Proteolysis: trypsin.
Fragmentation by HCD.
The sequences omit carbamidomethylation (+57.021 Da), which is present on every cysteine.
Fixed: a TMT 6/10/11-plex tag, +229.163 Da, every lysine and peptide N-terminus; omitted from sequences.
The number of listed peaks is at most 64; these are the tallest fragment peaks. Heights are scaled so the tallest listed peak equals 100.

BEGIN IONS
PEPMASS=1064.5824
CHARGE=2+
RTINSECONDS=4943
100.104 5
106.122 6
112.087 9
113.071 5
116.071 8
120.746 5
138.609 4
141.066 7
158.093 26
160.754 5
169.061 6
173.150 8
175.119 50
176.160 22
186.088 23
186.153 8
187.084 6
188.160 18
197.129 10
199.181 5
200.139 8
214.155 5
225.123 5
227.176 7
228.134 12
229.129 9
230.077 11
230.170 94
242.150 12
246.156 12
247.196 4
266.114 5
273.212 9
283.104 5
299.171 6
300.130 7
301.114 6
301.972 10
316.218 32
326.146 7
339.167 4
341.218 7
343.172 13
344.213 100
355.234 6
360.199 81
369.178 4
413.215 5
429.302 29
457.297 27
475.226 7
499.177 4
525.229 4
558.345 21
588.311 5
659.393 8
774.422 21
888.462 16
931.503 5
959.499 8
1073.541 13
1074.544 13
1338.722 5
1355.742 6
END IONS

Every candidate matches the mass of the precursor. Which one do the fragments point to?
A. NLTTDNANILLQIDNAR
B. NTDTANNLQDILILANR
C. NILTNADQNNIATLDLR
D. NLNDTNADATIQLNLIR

A, namely NLTTDNANILLQIDNAR. Matches (b and y ions) = 13 for A, 4 for B, 3 for C and 3 for D.

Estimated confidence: 0.99
Fragment assignments: 344.213 [b_1], 230.170 [tag ion], 360.199 [y_3], 175.119 [y_1], 316.218 [a_1], 429.302 [a_2], 457.297 [b_2], 158.093 [y_1-NH3], 186.088 [internal NA], 774.422 [b_5], 558.345 [b_3], 888.462 [b_6], 1074.544 [b_8 13C], 343.172 [y_3-NH3], 1073.541 [b_8], 242.150 [internal LQ], 228.134 [internal NI], 246.156 [y_2], 230.077 [internal DN], 112.087 [immonium R-NH3], 229.129 [y_2-NH3], 200.139 [internal NI-CO], 659.393 [b_4], 959.499 [b_7], 341.218 [internal NIL], 227.176 [internal IL], 300.130 [internal NAN], 475.226 [y_4], 301.114 [internal DNA], 299.171 [internal ANI], 355.234 [internal LLQ], 199.181 [internal IL-CO], 931.503 [a_7], 588.311 [y_5], 413.215 [internal NANI], 214.155 [internal LQ-CO]